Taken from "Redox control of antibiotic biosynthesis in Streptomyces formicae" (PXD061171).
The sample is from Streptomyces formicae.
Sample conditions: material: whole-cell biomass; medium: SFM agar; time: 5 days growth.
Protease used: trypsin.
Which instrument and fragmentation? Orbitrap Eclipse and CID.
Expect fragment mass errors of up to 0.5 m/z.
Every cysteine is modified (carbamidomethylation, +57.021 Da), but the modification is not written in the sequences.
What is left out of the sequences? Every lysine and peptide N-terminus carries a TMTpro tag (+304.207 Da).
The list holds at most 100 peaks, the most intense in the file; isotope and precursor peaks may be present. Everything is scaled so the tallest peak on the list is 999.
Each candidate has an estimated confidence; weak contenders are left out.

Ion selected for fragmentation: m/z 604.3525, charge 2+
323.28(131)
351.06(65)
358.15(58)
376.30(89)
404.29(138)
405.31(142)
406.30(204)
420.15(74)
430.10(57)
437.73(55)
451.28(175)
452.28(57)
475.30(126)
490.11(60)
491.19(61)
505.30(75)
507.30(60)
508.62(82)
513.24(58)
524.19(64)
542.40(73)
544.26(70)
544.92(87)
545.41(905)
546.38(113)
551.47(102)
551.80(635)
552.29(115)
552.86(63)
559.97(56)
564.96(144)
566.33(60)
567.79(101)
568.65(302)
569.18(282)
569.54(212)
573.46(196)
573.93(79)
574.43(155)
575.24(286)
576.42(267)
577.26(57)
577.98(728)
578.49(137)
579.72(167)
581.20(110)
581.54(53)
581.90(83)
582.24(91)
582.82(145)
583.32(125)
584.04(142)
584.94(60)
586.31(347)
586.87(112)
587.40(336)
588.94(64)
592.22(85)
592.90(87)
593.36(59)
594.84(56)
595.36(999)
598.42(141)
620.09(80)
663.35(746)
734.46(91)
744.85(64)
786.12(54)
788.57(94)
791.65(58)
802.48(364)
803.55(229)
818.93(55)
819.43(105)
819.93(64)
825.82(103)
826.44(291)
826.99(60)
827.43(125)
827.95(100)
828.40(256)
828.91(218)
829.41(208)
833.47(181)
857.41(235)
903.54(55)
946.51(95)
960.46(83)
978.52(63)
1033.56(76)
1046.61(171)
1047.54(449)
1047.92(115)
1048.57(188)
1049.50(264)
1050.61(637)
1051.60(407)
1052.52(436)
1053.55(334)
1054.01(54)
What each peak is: 545.41 (y5+); 802.48 (y8+ +AAD); 406.30 (b1+ +T); 663.35 (b4+ +AAD); 734.46 (b5+ +A); 833.47 (b6+ +V); 946.51 (b7+ +L); 1033.56 (b8+ +S); 358.15 (y3-NH3+); 595.36 (precursor-H2O++); 546.38 (y5+ isotope); 803.55 (y8+ isotope)
Leading candidate: TAADAVLSR
Probability correct: 0.98
Calculated monoisotopic mass: 1206.6893 Da; Precursor mass error: +1.0 ppm; Matched intensity: 23%; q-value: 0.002; Protein's organism: Streptomyces formicae; Measured neutral mass: 1206.690 Da; Order not fixed by the main ion series: A2-D4